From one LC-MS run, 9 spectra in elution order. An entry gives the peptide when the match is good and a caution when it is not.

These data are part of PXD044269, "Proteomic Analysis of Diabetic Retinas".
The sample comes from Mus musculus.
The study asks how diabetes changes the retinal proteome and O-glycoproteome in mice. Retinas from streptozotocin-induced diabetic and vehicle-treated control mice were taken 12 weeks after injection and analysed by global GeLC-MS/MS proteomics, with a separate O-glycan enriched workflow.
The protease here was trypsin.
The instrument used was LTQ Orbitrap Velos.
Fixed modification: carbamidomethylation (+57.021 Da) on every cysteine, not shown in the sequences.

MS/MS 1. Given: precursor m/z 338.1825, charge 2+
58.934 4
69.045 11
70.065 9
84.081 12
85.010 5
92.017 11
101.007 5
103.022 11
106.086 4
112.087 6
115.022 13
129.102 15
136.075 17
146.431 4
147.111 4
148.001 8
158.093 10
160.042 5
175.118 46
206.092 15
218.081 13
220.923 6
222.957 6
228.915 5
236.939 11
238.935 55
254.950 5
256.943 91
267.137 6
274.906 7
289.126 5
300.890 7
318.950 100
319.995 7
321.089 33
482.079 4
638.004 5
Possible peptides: no confident match

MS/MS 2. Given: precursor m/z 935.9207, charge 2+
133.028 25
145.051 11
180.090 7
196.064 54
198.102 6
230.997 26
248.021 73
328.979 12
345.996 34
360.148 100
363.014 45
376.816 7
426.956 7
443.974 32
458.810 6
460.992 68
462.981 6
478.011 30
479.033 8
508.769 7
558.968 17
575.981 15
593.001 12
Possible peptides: unidentified

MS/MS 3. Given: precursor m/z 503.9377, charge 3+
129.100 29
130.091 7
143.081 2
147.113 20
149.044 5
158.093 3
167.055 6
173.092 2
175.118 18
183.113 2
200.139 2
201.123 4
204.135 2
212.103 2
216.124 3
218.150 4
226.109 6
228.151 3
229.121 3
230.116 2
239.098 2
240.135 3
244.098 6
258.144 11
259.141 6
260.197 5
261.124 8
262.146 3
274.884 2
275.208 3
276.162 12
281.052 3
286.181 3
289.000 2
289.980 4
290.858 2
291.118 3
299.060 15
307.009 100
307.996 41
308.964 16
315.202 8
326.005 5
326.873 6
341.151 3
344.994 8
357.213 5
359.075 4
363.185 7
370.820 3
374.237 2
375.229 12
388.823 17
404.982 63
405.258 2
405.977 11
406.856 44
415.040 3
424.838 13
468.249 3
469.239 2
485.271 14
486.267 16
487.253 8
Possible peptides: unidentified

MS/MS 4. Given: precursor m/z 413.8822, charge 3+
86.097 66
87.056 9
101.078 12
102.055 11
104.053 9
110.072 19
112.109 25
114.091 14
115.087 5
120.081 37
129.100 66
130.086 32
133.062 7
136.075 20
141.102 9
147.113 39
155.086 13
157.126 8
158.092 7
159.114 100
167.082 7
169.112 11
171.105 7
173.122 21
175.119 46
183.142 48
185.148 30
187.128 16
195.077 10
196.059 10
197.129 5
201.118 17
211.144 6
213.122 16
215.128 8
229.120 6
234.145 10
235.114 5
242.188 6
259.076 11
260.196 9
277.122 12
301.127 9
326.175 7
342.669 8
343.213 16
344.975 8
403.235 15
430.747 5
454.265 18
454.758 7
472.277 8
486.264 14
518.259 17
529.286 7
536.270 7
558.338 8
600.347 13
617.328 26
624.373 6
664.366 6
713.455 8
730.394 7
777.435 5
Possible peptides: unidentified

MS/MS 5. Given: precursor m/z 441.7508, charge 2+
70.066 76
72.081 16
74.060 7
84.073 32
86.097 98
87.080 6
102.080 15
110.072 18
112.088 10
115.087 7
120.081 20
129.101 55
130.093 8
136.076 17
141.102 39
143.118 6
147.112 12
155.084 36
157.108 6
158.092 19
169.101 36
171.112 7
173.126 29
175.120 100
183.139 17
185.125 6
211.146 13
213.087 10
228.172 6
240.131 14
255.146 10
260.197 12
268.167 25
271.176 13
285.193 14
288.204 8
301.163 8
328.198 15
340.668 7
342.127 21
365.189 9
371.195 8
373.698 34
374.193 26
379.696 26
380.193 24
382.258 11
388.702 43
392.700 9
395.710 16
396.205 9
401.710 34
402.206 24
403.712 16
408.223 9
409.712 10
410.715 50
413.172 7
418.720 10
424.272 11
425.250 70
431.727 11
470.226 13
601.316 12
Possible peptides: unknown

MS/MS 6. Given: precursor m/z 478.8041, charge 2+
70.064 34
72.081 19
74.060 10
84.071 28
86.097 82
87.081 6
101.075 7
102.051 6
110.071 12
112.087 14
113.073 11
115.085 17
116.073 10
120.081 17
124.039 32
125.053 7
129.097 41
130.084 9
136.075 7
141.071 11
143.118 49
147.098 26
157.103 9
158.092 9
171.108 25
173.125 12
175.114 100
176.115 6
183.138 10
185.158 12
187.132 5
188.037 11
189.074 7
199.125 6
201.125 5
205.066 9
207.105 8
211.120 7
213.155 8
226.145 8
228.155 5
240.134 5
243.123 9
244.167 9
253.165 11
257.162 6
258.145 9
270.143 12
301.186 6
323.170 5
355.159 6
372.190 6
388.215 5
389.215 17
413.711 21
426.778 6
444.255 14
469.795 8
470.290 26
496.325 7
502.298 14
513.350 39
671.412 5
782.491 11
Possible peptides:
  RSLSPKLR, probability 35%
Peak identities:
mz,ion
70.06,immonium P
86.10,immonium L/I
112.09,immonium R-NH3
158.09,y(1)-NH3
444.26,b(4)
469.80,precursor-H2O(2+)
470.29,precursor-NH3(2+)
496.33,y(4)-NH3
513.35,y(4)
782.49,b(7)

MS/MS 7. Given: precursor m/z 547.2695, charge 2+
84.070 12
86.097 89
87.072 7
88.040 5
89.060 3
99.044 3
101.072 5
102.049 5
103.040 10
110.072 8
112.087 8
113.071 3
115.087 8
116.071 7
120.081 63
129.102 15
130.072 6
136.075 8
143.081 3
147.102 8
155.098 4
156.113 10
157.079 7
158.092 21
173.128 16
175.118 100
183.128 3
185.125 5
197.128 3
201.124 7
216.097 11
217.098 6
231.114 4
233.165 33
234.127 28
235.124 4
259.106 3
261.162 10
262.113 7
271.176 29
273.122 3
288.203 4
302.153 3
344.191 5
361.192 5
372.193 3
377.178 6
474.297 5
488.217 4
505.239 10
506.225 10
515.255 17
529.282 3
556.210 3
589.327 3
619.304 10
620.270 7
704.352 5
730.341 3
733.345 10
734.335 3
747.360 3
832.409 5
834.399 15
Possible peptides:
  NFVLDNTDR, probability 55%
Peak identities:
mz,ion
86.10,immonium L/I
88.04,immonium D
112.09,immonium R-NH3
120.08,immonium F
158.09,y(1)-NH3
175.12,y(1)
216.10,int. NT
234.13,a(2)
273.12,y(2)-NH3
361.19,b(3)
488.22,y(4)-NH3
505.24,y(4)
620.27,y(5)
733.35,y(6)
832.41,y(7)
Likely also present: FLSQIESDR (2+), giving b(2) 261.16, y(3) 377.18, y(4) 506.23, y(5) 619.30, y(6) 747.36, y(7) 834.40

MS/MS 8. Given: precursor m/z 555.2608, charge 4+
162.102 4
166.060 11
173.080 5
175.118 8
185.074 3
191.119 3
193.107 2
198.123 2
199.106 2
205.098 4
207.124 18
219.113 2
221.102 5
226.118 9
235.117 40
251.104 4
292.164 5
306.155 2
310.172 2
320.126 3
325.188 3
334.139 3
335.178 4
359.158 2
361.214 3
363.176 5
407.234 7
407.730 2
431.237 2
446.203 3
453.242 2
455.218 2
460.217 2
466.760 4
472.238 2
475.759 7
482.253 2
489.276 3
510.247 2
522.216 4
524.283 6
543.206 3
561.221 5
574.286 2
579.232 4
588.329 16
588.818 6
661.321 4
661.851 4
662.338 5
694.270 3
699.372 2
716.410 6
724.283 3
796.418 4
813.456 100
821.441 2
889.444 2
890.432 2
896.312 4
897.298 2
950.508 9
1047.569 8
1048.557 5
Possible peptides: none found

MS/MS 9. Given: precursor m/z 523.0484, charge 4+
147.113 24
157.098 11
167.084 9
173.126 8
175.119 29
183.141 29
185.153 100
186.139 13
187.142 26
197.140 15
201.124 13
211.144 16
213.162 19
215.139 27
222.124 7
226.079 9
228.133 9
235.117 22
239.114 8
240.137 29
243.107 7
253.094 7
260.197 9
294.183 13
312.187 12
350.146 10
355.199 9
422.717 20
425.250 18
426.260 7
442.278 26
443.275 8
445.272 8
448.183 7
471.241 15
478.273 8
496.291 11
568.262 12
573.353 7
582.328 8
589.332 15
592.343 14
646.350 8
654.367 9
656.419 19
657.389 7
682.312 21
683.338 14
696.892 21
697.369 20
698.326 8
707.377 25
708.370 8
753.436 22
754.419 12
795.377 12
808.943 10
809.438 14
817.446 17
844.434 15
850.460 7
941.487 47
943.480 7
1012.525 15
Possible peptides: not identified